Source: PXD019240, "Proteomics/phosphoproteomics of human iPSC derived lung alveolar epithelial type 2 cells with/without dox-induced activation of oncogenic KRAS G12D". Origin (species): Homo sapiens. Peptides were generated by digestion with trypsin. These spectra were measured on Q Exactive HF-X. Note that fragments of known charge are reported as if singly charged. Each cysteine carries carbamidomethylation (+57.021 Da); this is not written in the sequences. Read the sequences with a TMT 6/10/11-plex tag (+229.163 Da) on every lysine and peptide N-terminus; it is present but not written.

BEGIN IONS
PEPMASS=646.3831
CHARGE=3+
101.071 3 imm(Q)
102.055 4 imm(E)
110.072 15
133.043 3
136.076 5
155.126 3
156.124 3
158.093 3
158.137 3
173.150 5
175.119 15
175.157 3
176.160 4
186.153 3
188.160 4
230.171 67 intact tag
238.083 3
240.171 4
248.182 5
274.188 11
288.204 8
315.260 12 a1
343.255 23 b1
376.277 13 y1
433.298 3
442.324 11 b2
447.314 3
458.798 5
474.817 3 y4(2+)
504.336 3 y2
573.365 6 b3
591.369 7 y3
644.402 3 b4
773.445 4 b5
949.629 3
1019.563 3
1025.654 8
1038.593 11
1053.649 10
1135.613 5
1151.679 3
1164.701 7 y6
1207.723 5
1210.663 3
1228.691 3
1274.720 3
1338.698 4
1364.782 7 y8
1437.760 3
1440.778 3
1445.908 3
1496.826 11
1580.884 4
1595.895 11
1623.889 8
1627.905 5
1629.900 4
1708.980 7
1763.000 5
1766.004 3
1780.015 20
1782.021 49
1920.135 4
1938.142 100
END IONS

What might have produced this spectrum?
1. LVMAESEKSQK, probability 99%